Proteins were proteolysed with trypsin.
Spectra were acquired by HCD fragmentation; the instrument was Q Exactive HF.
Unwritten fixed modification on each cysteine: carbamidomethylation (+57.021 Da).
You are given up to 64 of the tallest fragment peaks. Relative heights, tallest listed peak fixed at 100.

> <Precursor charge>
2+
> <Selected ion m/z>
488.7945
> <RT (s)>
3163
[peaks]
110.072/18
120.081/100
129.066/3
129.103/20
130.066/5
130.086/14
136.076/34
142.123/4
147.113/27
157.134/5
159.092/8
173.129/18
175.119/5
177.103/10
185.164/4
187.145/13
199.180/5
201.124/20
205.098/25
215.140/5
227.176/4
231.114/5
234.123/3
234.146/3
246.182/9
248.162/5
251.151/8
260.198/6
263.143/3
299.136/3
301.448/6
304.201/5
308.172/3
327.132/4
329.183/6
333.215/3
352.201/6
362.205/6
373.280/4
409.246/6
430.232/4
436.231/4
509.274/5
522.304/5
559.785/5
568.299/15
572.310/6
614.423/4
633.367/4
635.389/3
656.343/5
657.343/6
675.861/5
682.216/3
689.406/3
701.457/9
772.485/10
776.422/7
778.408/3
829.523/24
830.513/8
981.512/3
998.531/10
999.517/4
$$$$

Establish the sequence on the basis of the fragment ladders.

At charge 2+, a precursor m/z of 488.7945 gives a neutral mass of 975.574 Da.

The y ions, taken from the C-terminus, build up from water plus a proton (19.018):
y1 147.113: +128.095 = K
y2 260.198: +113.085 = L/I
y3 373.280: +113.082 = L/I
y5 614.423: +241.143 = a gap that may be L/I + Q (this step gives no order)
y6 701.457: +87.034 = S
y7 772.485: +71.028 = A
y8 829.523: +57.038 = G
Going from the last y ion to the whole peptide (MH+): 147.06 = F

Combined: FGAS[gap 241.143]LLK. These steps give only the mass of each gap. Mass does not tell L from I, so L stands for either.

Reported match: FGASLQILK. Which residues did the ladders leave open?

- LQ: calculated 241.143, observed 241.143
Total: 975.575 Da calculated, 975.574 Da from the precursor.

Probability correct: 99%
Annotation: 120.08 -> imm(F), 129.10 -> y1-H2O, 130.09 -> y1-NH3, 147.11 -> y1, 177.10 -> a2, 205.10 -> b2, 260.20 -> y2, 329.18 -> SLQ internal, 373.28 -> y3, 614.42 -> y5, 701.46 -> y6, 772.49 -> y7, 829.52 -> y8
Likely interfering peptide: LTLHGLQQYYVK [z=3] - 215.14 -> b2, 246.18 -> y2, 409.25 -> y3, 522.30 -> b5, 572.31 -> y4, 635.39 -> b6, 998.53 -> y8